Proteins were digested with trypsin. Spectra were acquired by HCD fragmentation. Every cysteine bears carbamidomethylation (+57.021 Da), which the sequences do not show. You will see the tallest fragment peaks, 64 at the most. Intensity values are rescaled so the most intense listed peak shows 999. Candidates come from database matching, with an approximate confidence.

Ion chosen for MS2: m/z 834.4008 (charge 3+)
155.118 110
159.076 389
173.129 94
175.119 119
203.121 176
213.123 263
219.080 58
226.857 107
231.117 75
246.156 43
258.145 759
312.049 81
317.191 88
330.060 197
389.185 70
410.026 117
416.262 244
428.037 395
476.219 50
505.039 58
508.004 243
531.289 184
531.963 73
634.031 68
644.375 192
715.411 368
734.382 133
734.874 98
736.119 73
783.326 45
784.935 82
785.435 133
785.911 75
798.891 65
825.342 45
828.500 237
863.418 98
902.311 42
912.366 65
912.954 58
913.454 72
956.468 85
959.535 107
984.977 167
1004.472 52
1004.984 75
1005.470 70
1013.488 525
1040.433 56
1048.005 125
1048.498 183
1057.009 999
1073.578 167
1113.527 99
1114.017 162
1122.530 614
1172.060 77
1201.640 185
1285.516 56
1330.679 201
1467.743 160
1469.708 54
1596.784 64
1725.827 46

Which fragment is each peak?
y1 +R = 175.119, y2 +A = 246.156, y3 +A = 317.191, y4 +V = 416.262, y5 +D = 531.289, y6 +L = 644.375, y7 +A = 715.411, y8 +L = 828.500, y9 +M = 959.535, y10 +N = 1073.578, y11 +Q = 1201.640, y12 +E = 1330.679, y13 +H = 1467.743, y13++ = 734.382, y14 +E = 1596.784, y14++ = 798.891, y15 +E = 1725.827, y15++ = 863.418, y16++ +V = 912.954, y17++ +S = 956.468, y18++ +G = 984.977, y19++ +G = 1013.488, y20++ +S = 1057.009, y21++ +M = 1122.530, y22++ +V = 1172.060, b2 +SA = 159.076, b3 +V = 258.145, b4 +M = 389.185, b5 +S = 476.219, y19-H2O++ = 1004.472, y19-NH3++ = 1004.984, y20-H2O++ = 1048.005, y20-NH3++ = 1048.498, y21-H2O++ = 1113.527, y21-NH3++ = 1114.017, int VM-CO = 203.121, int MS = 219.080, int VM = 231.117, y16++ iso1 = 913.454

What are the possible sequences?
SAVMSGGSVEEHEQNMLALDVAAR (confidence 99%)

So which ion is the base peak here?
m/z 1057.009 is y20++: the last 20 residues (SGGSVEEHEQNMLALDVAAR), charge 2+.

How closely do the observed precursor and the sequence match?
Referenced to the computed m/z of 834.3968, the error is +4.8 ppm.

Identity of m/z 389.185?
The peak at m/z 389.185 is the ion b4, which here means the first 4 residues (SAVM), charge 1+.